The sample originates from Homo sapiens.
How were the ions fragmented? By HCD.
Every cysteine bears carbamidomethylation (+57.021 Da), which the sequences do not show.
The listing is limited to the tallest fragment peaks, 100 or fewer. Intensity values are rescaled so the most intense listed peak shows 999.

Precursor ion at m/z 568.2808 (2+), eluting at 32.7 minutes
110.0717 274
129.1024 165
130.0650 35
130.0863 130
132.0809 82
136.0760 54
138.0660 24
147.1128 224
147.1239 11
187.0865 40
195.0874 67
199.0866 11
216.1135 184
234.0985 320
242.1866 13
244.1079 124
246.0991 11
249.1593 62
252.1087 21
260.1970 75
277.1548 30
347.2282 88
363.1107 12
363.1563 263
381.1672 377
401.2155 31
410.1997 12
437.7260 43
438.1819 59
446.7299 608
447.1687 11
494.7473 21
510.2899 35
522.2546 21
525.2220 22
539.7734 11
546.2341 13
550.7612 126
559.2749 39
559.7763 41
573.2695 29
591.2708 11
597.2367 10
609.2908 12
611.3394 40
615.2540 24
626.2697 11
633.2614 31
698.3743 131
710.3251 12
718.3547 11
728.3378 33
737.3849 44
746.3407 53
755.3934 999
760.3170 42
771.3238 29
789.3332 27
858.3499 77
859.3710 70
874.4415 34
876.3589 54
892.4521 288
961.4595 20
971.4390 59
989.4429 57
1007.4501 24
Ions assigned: {"y1 +K": 147.11, "y2 +L": 260.20, "y3 +S": 347.23, "y4 +Y": 510.29, "y5 +T": 611.34, "y6 +S": 698.37, "y7 +G": 755.39, "y8 +H": 892.45, "y8++": 446.73, "y9++ +W": 539.77, "b2 +GW": 244.11, "b3 +H": 381.17, "b4 +G": 438.18, "b5 +S": 525.22, "b6 +T": 626.27, "b7 +Y": 789.33, "b8 +S": 876.36, "b9 +L": 989.44, "y1-H2O": 129.10, "y1-NH3": 130.09, "y2-H2O": 242.19, "y7-H2O": 737.38, "y8-H2O": 874.44, "y8-H2O++": 437.73, "b3-H2O": 363.16, "b7-H2O": 771.32, "b8-H2O": 858.35, "b9-H2O": 971.44, "a2": 216.11, "precursor-H2O++": 559.27, "int HG": 195.09, "immonium H": 110.07, "immonium Y": 136.08, "precursor-H2O++ M+1": 559.78}
Best candidate: GWHGSTYSLK (very high, 99%)
Modifications: none
Formula: C52H74N14O15
Calculated monoisotopic mass: 1134.5458 Da
Mass error: +1.1 ppm
Backbone bonds with an ion: 9 of 9
Protein: Angiopoietin-related protein 7 (ANGPTL7, O43827)
Position in protein: 324-333
Neutral mass: 1134.547 Da